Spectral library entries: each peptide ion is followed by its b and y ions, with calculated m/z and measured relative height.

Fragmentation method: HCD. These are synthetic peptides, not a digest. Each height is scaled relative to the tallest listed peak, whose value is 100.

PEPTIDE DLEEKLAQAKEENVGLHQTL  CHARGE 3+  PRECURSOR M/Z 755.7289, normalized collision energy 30
132.102 23 y1
229.118 100 b2
233.150 25 y2
358.161 52 b3
361.208 27 y3
384.224 8 y7^2
464.243 4 b8^2
487.203 29 b4
498.267 56 y4
505.767 2 y9^2
563.809 2 b10^2
611.351 6 y5
615.298 12 b5
628.330 23 b11^2
634.336 12 y11^2
668.373 54 y6
669.854 8 y12^2
692.851 23 b12^2
728.383 40 b6
733.884 8 y13^2
749.873 12 b13^2
767.441 17 y7
769.402 27 y14^2
799.420 40 b7
825.944 31 y15^2
827.918 8 b15^2
881.484 31 y8
884.460 21 b16^2
889.992 21 y16^2
927.478 21 b8
952.989 33 b17^2
954.513 27 y17^2
998.515 19 b9
1010.527 38 y9
1017.019 6 b18^2
1019.034 25 y18^2
1126.610 4 b10
1139.569 25 y10
1267.664 6 y11
1338.701 6 y12

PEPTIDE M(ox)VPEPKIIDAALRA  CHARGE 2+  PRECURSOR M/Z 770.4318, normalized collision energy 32
246.156 3 y2
247.111 23 b2
344.164 4 b3
359.240 2 y3
430.277 3 y4
473.206 4 b4
485.806 5 y9^2
501.314 30 y5
534.332 76 y10^2
598.854 2 y11^2
616.341 9 y6
647.380 100 y12^2
696.914 3 y13^2
729.425 24 y7
842.509 24 y8
970.604 5 y9
1067.657 61 y10
1196.700 5 y11
1293.753 74 y12

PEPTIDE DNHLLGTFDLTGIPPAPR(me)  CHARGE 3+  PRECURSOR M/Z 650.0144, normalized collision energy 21
276.169 50 y5^2
454.277 4 y4
507.238 3 b9^2
551.330 100 y5
563.780 3 b10^2
593.304 2 b5
614.304 7 b11^2
642.815 17 b12^2
649.859 30 y12^2
664.414 3 y6
699.357 15 b13^2
721.436 10 y7
822.483 4 y8
1013.469 5 b9
1126.553 3 b10
1284.622 14 b12
1397.706 11 b13

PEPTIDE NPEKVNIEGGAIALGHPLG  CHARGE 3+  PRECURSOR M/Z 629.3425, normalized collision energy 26
189.123 4 y2
212.103 7 b2
286.176 22 y3
341.146 4 b3
389.235 9 y8^2
398.222 6 b7^2
423.235 4 y4
462.743 11 b8^2
480.257 34 y5
491.254 4 b9^2
519.764 23 b10^2
546.296 6 y12^2
555.283 40 b11^2
568.309 6 b5
593.341 41 y6
611.825 19 b12^2
647.344 8 b13^2
664.378 100 y7
682.352 11 b6
777.462 30 y8
795.436 11 b7
800.926 4 b16^2
848.499 6 y9
886.489 4 y18^2
905.520 6 y10
924.479 7 b8
962.542 27 y11
1038.521 4 b10
1091.584 8 y12
1109.559 29 b11

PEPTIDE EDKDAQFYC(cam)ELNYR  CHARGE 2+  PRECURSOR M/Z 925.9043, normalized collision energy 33
175.119 19 y1
245.077 2 b2
338.182 12 y2
373.172 4 b3
452.225 14 y3
488.199 20 b4
559.236 17 b5
565.309 25 y4
687.294 8 b6
694.352 16 y5
803.870 20 y12^2
834.363 4 b7
854.383 49 y6
861.383 5 y13^2
997.426 2 b8
1017.446 78 y7
1164.514 100 y8
1286.499 1 b10
1292.573 47 y9
1363.610 46 y10
1478.637 39 y11
1606.732 2 y12

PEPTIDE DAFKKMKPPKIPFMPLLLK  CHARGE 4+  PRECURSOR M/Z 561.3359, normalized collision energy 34
147.113 50 y1
187.071 10 b2
187.144 9 y3^2
260.197 25 y2
292.213 29 y5^2
334.140 5 b3
373.281 17 y3
425.236 15 b7^2
428.921 14 b11^3
461.272 16 b12^3
462.235 8 b4
465.293 6 y12^3
473.763 12 b8^2
479.793 40 y8^2
486.365 9 y4
510.295 30 b13^3
522.289 4 b9^2
553.975 14 b14^3
583.418 100 y5
586.336 41 b10^2
590.330 8 b5
624.021 5 b16^3
642.878 40 b11^2
661.716 5 b17^3
691.405 11 b12^2
697.436 21 y12^2
699.410 13 b18^3
714.458 25 y6
721.370 11 b6
764.939 24 b13^2
830.459 14 b14^2
849.465 9 b7
861.527 19 y7
935.528 18 b16^2
958.579 25 y8
1048.612 5 b18^2

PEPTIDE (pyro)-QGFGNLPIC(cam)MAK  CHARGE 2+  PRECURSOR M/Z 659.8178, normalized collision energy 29
147.113 8 y1
218.150 8 y2
316.129 11 b3
349.190 6 y3
360.183 2 y6^2
373.151 12 b4
416.725 2 y7^2
487.194 29 b5
509.221 22 y4
600.278 44 b6
622.305 7 y5
719.358 100 y6
810.414 1 b8
832.442 16 y7
946.485 5 y8
1003.506 3 y9

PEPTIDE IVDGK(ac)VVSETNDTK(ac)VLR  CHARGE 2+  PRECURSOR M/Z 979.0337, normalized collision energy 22
175.119 13 y1
213.160 2 b2
288.203 15 y2
387.271 15 y3
555.314 34 b5
557.377 7 y4
654.382 54 b6
658.425 8 y5
753.451 47 b7
773.452 7 y6
786.933 5 y13^2
815.444 9 y14^2
840.483 8 b8
872.957 17 y15^2
887.495 17 y7
922.492 4 y16^2
969.525 13 b9
988.542 36 y8
1070.573 5 b10
1117.585 28 y9
1204.617 100 y10
1299.643 2 b12
1303.685 84 y11
1400.690 4 b13
1402.754 38 y12
1570.796 5 b14
1669.864 5 b15
1744.908 2 y15
1782.948 5 b16